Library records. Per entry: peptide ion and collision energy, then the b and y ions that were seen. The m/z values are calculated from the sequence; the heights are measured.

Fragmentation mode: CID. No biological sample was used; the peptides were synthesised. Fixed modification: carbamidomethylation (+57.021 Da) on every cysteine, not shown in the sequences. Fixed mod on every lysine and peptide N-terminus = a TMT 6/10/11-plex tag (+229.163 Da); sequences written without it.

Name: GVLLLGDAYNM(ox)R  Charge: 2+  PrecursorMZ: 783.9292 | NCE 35
386.260	10	b2
499.344	20	b3
612.428	30	b4
670.298	60	y5
725.512	30	b5
842.346	10	y7
897.561	100	b7
955.430	10	y8

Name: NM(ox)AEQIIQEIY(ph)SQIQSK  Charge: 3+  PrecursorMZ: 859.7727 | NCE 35
376.276	53	y1
416.758	3	y5++
460.274	6	y6++
463.308	86	y2
491.249	3	b2
562.286	6	b3
581.789	3	y7++
591.366	100	y3
638.331	11	y8++
691.328	14	b4
702.852	17	y9++
704.450	56	y4
766.882	11	y10++
819.387	50	b5
823.424	11	y11++
832.509	39	y5
919.541	61	y6
932.471	50	b6
943.995	6	y13++
1045.555	86	b7
1117.552	3	y16++
1162.571	42	y7
1173.614	50	b8
1275.655	8	y8
1302.656	31	b9
1415.740	25	b10
1658.770	8	b11

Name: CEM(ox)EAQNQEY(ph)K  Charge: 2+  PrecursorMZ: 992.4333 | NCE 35
376.276	50	y1
390.201	35	b1
519.243	96	b2
559.758	4	y6++
619.305	100	y2
659.798	11	y8++
666.279	34	b3
733.315	5	y9++
748.348	32	y3
795.321	90	b4
797.837	20	y10++
866.359	94	b5
876.407	42	y4
1108.460	43	b7
1118.508	7	y6
1189.545	73	y7
1236.519	20	b8
1318.588	22	y8
1365.561	36	b9
1465.623	22	y9
1594.666	2	y10
1608.591	18	b10

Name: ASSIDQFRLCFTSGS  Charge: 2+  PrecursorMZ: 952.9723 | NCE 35
301.207	6	b1
388.239	6	b2
475.271	11	b3
567.809	9	b8++
588.355	8	b4
601.785	2	y10++
624.351	3	b9++
658.250	4	y6
659.298	3	y11++
703.382	100	b5
704.366	32	b10++
715.840	2	y12++
759.356	3	y13++
771.334	5	y7
777.900	11	b11++
802.872	4	y14++
828.424	21	b12++
831.441	16	b6
871.940	17	b13++
900.451	43	b14++
927.435	8	y8
978.509	7	b7
1074.504	9	y9
1134.610	6	b8
1202.562	65	y10
1247.695	4	b9
1317.589	13	y11
1407.725	2	b10
1430.673	5	y12
1517.705	6	y13
1554.794	2	b11
1604.737	12	y14

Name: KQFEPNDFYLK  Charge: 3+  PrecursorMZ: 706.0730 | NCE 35
294.218	2	b1++
326.715	2	y3++
358.247	5	b2++
376.276	19	y1
431.781	9	b3++
457.763	4	y5++
489.360	18	y2
496.302	45	b4++
544.829	6	b5++
563.311	10	y7++
587.428	4	b1
601.850	15	b6++
652.423	17	y3
659.364	100	b7++
715.487	2	b2
732.898	13	b8++
799.492	38	y4
814.430	18	b9++
862.555	3	b3
870.972	14	b10++
914.518	8	y5
991.598	16	b4
1028.561	3	y6
1125.614	21	y7
1254.657	3	y8
1317.720	1	b7

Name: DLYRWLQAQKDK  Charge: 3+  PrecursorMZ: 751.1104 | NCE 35
345.197	7	b1
376.276	40	y1
389.226	2	b4++
424.784	2	y3++
458.281	3	b2
488.813	3	y4++
491.303	5	y2
524.332	7	y5++
538.808	3	b6++
588.361	6	y6++
602.837	6	b7++
621.345	6	b3
638.356	5	b8++
644.903	5	y7++
702.385	7	b9++
737.943	14	y8++
777.446	4	b4
815.993	4	y9++
848.561	5	y3
881.014	5	b10++
897.525	5	y10++
938.528	100	b11++
954.067	22	y11++
963.525	2	b5
976.619	3	y4
1047.656	67	y5
1076.609	3	b6
1175.715	1	y6
1204.668	2	b7
1275.705	1	b8
1403.763	2	b9
1474.878	1	y8

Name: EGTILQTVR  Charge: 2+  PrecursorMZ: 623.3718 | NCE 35
359.213	60	b1
375.235	20	y3
416.234	20	b2
517.282	60	b3
616.378	40	y5
630.366	80	b4
729.462	20	y6
743.450	100	b5
871.509	60	b6
887.531	80	y8
972.556	60	b7
1071.625	60	b8

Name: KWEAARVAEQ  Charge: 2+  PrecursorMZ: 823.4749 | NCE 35
522.816	4	b5++
587.428	17	b1
600.866	20	b6++
602.326	2	y5
650.401	9	b7++
673.363	4	y6
685.919	20	b8++
744.400	37	y7
750.440	100	b9++
773.507	6	b2
873.442	6	y8
902.550	24	b3
973.587	5	b4
1044.624	4	b5
1059.522	24	y9
1499.873	1	b9

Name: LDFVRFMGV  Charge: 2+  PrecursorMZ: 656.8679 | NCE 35
306.148	2	y3
343.254	22	b1
428.231	2	y7++
430.763	26	b5++
453.217	2	y4
458.281	92	b2
485.744	1	y8++
504.297	11	b6++
569.818	46	b7++
598.328	23	b8++
605.350	20	b3
609.318	18	y5
704.418	14	b4
708.386	7	y6
855.455	100	y7
860.519	3	b5
970.482	31	y8
1138.628	3	b7

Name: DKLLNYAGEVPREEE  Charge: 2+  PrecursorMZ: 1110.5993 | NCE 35
345.197	3	b1
562.247	1	y4
589.770	1	y10++
638.887	2	b7++
659.299	15	y5
667.398	2	b8++
702.455	7	b2
703.333	2	y12++
731.919	6	b9++
758.368	19	y6
759.875	5	y13++
781.453	4	b10++
815.539	8	b3
887.411	2	y7
908.030	7	b12++
928.623	8	b4
938.504	100	y14++
944.432	9	y8
972.551	7	b13++
1015.469	10	y9
1037.073	33	b14++
1042.666	11	b5
1178.532	9	y10
1205.729	8	b6
1276.767	9	b7
1292.575	11	y11
1333.788	4	b8
1405.659	10	y12
1462.831	22	b9
1518.743	5	y13
1561.899	14	b10
1876.001	5	y14

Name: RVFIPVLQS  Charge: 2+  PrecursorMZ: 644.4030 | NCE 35
234.108	4	y2
347.193	5	y3
373.250	4	b4++
386.271	4	b1
421.776	12	b5++
471.310	39	b6++
485.340	3	b2
527.852	49	b7++
543.314	34	y5
591.882	100	b8++
632.408	5	b3
656.398	1	y6
745.492	47	b4
902.535	22	y8
941.613	27	b6
1054.698	33	b7